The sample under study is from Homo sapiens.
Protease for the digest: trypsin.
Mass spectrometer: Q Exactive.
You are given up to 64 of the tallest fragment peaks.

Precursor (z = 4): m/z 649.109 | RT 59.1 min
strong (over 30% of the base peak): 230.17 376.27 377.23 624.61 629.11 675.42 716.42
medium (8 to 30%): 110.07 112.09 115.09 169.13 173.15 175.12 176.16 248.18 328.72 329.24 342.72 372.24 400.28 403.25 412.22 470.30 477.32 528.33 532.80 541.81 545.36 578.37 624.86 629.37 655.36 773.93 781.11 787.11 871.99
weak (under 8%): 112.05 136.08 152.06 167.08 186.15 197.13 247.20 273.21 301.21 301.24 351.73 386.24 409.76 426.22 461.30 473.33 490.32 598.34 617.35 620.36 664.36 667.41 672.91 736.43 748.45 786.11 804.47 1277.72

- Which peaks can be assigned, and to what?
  [(376.27, "y1+"), (477.32, "y2+"), (578.37, "y3+"), (675.42, "y4+"), (804.47, "y5+"), (672.91, "y10++"), (716.42, "y11++"), (773.93, "y12++"), (871.99, "y14++"), (329.24, "b1+"), (400.28, "b2+"), (528.33, "b3+"), (342.72, "b4++"), (426.22, "b5++"), (667.41, "b4-NH3+"), (377.23, "b5-H3PO4++"), (532.80, "b8-H3PO4++"), (655.36, "b11-H3PO4++"), (301.24, "a1+"), (624.61, "precursor-H3PO4++++"), (169.13, "internal PV-CO"), (197.13, "internal PV"), (112.09, "Imm-R-NH3"), (230.17, "intact tag"), (624.86, "precursor-H3PO4++++ M+1")]

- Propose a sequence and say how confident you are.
  (tmt)-VAQRS(ph)PVDSGTILREPTTK(tmt)
Probability correct: 0.99

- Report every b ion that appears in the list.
  b1, b2, b3, b4 and b5.